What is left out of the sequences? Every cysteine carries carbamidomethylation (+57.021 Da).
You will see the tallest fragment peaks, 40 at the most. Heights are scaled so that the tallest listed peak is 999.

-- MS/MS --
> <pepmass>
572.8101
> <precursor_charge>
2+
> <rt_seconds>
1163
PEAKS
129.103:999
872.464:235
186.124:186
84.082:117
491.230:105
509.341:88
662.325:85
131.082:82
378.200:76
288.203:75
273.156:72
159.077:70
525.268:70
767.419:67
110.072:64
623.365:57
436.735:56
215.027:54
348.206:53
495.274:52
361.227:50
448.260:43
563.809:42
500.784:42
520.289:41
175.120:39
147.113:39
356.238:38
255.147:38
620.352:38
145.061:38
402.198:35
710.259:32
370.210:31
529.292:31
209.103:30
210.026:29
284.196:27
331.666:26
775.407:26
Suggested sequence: SGKPLHFKGSS [99%]
Molecular formula: C51H81N15O15 | Precursor mass error: +1.7 ppm | Explained intensity: 41% | From protein: Peptidyl-prolyl cis-trans isomerase (Esi_0014_0052, D8LET8) | Location: 49-59 | Organism: Ectocarpus siliculosus | Neutral mass: 1143.606 Da | Cleavage: one end was not made by the enzyme | Order not shown by the fragments: G9-S10
Ions assigned: 84.082 = Imm-K-NH3, 110.072 = Imm-H, 145.061 = b2+, 255.147 = b3-H2O+, 273.156 = b3+, 331.666 = y6++, 348.206 = int PLH, 370.210 = b4+, 378.200 = y4+, 436.735 = y8++, 448.260 = b8++, 495.274 = int PLHF, 500.784 = y9++, 520.289 = b10++, 525.268 = y5+, 529.292 = y10++, 563.809 = precursor-H2O++, 620.352 = b6+, 623.365 = int PLHFK, 662.325 = y6+, 767.419 = b7+, 775.407 = y7+, 872.464 = y8+

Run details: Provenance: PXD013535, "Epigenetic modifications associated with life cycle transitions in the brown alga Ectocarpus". The sample comes from Ectocarpus siliculosus. Digest: trypsin. MS/MS on Q Exactive HF-X, fragmentation by HCD.